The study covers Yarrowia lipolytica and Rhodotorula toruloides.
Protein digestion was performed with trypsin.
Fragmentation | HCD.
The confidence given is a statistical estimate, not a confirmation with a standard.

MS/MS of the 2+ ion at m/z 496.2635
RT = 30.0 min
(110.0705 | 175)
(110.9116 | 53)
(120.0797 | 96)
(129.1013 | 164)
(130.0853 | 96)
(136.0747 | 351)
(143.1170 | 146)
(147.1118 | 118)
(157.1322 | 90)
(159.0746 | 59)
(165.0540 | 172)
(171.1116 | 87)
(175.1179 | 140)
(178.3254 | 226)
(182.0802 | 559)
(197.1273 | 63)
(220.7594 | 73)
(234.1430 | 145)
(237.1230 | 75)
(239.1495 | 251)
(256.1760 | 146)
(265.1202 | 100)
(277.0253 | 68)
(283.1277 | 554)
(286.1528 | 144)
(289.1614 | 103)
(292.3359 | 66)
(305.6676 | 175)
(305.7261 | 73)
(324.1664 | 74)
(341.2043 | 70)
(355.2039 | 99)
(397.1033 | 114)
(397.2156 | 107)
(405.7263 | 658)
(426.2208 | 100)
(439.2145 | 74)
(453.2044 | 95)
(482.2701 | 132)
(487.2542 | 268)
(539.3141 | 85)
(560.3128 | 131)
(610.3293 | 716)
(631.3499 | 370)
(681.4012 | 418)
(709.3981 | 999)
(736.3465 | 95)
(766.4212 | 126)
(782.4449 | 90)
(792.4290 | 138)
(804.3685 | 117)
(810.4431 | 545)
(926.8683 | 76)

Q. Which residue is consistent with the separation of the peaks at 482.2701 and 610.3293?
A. Measured gap 128.0592 versus residue mass 128.0586: a match to glutamine (Q).

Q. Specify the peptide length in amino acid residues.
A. Peptide length = 8 residues.

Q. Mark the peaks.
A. 182.0802 -> y1 +Y, 283.1277 -> y2 +T, 736.3465 -> y6, 256.1760 -> b2 +VR, 482.2701 -> b4 +PE, 610.3293 -> b5 +Q, 305.6676 -> b5^2, 709.3981 -> b6 +V, 355.2039 -> b6^2, 810.4431 -> b7 +T, 405.7263 -> b7^2, 265.1202 -> y2-H2O, 239.1495 -> b2-NH3, 792.4290 -> b7-H2O, 397.2156 -> b7-NH3^2, 681.4012 -> a6, 782.4449 -> a7, 487.2542 -> parent-H2O^2, 136.0747 -> imm. Y

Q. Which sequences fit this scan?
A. VRPEQVTY
Conf.: 0.95

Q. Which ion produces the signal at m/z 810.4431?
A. m/z 810.4431 corresponds to b7, i.e. the first 7 residues (VRPEQVT), charge 1+.